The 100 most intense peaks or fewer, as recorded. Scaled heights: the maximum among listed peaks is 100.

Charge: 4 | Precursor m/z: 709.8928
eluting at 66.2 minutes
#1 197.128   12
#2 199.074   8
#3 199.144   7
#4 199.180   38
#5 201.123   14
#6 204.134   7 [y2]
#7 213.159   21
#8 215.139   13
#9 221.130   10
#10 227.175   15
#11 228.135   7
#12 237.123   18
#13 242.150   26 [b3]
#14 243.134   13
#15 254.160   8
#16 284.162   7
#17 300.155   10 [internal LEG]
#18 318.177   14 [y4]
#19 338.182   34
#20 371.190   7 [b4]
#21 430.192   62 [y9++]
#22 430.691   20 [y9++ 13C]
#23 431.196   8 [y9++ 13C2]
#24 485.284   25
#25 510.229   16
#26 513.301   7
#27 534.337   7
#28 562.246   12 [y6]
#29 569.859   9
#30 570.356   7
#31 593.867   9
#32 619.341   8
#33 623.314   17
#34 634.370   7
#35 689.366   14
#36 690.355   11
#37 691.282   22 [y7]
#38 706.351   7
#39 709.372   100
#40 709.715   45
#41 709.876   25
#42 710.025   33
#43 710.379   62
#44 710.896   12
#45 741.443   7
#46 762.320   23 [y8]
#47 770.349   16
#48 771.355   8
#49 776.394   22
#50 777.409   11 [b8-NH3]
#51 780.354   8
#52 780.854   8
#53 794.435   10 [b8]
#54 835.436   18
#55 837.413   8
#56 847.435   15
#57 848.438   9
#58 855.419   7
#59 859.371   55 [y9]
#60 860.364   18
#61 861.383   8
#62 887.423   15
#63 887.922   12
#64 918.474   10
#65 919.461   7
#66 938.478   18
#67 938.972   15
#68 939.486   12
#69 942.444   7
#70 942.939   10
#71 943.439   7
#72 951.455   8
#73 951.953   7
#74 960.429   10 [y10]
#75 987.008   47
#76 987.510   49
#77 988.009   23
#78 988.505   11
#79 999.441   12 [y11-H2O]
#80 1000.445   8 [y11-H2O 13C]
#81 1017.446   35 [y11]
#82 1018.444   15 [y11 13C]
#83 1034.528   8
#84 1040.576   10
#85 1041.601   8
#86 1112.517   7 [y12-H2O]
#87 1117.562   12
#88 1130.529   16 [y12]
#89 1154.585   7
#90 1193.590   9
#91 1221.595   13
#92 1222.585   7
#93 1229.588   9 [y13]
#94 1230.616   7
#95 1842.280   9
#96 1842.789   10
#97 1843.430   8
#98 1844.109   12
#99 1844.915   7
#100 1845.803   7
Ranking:
* GALEGLPRPPPPVKVVVLGTPAEEDGGGK (good, 90%)
Matched intensity: 25% | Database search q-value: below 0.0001 | Source protein: Xaa-Arg dipeptidase (PM20D2, Q8IYS1) | Position in protein: 142-170 | Order not fixed by the main ion series: G1-L3, G5-R8, P9-V16, E24-D25, G28-K29

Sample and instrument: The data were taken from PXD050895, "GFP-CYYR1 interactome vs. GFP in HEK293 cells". Sampled organism(s): Homo sapiens. The sample: strain: HEK293; material: cell lysate; extract: GFP-Trap affinity pull-down. Digestion enzyme: trypsin. The fragmentation method was HCD, and the measurements were made on Q Exactive HF-X.